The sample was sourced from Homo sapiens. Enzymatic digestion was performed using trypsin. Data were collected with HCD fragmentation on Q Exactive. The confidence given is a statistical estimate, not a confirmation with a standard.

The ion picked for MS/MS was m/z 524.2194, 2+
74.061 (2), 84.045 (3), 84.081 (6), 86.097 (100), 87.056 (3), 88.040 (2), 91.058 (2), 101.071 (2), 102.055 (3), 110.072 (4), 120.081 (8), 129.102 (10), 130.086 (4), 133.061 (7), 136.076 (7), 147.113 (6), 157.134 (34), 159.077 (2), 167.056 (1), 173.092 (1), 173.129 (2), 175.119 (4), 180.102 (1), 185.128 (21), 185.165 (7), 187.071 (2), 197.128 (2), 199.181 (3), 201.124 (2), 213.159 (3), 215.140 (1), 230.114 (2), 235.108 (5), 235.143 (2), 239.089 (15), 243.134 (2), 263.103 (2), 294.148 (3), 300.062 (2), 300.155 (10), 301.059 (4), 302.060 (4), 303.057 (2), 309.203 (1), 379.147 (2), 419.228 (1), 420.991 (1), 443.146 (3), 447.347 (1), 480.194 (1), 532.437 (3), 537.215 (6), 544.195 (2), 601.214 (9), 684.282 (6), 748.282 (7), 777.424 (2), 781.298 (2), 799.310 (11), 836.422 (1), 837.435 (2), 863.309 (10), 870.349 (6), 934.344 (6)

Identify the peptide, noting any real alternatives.
LADFGTC(mmts)M(ox)K
Confidence: 0.99
Alternative assignments: -

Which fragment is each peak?
Imm-T 74.061, Imm-K-NH3 84.081, Imm-L/I 86.097, Imm-D 88.040, Imm-F 120.081, y1-H2O 129.102, y1-NH3 130.086, y1 147.113, a2 157.134, int(GT) 159.077, b2 185.128, int(AD) 187.071, int(DF-CO) 235.108, int(DF) 263.103, y2 294.148, b3 300.155, y3-CH4SO 379.147, y3 443.146, y4-CH4SO 480.194, y5-CH4SO 537.215, y4 544.195, y5 601.214, y6-CH4SO 684.282, y6 748.282, y7-CH4SO 799.310, y7 863.309, y8-CH4SO 870.349, y8 934.344

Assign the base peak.
Identity of m/z 86.097: Imm-L/I - the immonium ion of leucine or isoleucine.